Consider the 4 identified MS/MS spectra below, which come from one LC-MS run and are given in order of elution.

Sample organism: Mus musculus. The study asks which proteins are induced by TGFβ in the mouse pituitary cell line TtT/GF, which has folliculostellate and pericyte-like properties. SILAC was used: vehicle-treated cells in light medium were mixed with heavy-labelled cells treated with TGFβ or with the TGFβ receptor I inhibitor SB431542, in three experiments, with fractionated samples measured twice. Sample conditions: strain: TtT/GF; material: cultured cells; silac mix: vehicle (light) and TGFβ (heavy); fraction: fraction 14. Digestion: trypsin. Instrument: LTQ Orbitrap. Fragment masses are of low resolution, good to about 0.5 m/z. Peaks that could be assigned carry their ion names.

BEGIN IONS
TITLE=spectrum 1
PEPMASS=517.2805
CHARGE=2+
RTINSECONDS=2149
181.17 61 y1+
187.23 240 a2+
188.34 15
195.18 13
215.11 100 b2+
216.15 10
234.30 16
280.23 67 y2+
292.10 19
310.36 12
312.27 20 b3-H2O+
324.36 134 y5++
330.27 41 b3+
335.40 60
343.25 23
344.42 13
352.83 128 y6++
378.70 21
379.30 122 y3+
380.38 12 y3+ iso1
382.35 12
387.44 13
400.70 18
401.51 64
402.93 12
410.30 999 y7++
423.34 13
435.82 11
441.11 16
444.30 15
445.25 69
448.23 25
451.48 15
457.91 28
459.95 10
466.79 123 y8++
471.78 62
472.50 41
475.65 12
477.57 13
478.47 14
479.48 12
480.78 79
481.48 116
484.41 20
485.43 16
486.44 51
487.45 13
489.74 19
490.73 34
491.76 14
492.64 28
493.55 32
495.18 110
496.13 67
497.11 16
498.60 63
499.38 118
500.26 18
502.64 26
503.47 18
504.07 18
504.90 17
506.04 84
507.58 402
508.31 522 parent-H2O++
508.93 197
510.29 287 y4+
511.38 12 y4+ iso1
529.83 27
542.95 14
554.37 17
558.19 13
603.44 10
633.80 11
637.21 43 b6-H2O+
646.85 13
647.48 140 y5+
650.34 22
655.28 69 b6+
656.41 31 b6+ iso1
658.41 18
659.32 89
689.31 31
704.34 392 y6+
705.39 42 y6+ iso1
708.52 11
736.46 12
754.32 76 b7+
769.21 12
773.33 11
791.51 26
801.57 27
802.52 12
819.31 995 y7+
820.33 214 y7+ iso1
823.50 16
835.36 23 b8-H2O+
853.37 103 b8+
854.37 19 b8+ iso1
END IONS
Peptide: TLDGHMVVR(+6.02) (firm, 99%)

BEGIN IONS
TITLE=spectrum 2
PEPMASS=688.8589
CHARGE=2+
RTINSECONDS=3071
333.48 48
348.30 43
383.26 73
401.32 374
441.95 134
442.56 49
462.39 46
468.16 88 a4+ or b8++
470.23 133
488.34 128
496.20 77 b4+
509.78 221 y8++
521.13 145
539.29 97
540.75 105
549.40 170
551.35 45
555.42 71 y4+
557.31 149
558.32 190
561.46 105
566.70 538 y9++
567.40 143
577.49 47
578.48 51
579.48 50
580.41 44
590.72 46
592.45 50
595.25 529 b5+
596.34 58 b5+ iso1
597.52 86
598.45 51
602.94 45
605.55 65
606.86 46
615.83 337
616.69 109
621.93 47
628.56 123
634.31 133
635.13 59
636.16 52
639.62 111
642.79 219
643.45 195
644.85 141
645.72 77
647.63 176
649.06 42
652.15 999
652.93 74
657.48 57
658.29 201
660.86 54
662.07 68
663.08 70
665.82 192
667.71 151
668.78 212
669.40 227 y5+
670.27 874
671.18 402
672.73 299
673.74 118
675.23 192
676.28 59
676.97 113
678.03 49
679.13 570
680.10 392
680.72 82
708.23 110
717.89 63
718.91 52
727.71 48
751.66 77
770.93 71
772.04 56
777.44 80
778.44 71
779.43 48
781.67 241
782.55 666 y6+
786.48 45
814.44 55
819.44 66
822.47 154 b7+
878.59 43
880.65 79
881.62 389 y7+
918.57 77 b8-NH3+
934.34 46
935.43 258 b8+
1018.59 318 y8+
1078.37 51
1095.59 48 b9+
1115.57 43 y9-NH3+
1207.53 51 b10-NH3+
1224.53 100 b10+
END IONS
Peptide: MLNHVLNIC(+57.02)EK(+6.02) (firm, 99%)

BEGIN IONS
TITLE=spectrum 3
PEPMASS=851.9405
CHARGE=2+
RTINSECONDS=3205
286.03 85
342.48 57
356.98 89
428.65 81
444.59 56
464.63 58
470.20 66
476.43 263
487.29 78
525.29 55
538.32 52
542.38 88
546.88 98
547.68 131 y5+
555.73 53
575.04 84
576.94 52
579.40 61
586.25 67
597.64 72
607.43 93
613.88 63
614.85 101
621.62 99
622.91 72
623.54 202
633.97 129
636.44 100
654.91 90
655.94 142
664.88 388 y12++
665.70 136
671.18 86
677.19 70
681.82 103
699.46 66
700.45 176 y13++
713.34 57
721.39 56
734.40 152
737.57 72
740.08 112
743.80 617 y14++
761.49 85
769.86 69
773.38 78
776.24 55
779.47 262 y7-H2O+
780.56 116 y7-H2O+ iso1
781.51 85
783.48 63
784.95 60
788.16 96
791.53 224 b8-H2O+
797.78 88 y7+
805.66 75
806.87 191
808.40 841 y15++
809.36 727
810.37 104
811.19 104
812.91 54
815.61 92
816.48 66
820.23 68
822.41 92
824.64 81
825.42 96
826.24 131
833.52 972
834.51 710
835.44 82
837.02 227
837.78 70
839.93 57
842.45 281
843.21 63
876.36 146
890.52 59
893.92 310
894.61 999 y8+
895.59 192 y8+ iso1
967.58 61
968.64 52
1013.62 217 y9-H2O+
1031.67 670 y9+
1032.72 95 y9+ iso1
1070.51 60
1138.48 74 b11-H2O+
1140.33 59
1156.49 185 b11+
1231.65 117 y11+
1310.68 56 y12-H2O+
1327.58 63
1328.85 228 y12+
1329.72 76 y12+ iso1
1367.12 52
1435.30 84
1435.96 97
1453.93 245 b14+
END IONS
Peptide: SESAPSLHPYSPLSPK(+6.02) (firm, 99%)

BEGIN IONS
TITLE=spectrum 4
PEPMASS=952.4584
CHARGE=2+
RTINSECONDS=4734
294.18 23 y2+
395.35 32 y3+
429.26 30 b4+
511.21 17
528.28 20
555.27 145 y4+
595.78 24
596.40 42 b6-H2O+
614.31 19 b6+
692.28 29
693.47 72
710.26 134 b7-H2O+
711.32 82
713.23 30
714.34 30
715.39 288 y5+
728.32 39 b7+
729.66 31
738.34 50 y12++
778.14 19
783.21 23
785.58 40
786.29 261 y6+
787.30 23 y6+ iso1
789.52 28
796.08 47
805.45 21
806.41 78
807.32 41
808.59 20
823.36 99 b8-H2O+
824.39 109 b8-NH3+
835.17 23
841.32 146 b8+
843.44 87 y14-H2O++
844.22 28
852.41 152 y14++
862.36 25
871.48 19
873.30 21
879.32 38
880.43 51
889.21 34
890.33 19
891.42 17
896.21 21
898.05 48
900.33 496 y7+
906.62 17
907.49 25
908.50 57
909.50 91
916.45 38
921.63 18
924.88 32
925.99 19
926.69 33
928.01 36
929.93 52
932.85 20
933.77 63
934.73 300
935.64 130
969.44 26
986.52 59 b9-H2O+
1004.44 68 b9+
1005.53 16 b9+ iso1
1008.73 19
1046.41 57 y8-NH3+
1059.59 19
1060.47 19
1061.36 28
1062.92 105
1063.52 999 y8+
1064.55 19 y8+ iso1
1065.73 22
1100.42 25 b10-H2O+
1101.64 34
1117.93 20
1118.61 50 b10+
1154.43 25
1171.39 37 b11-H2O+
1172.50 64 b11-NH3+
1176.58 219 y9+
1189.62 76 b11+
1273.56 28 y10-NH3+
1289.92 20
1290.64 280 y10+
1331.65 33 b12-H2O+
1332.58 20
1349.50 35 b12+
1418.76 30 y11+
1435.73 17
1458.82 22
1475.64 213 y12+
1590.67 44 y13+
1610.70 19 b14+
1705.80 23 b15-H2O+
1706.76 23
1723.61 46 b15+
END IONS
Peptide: LSLDGQNIYNAC(+57.02)C(+57.02)TLR(+6.02) (firm, 99%)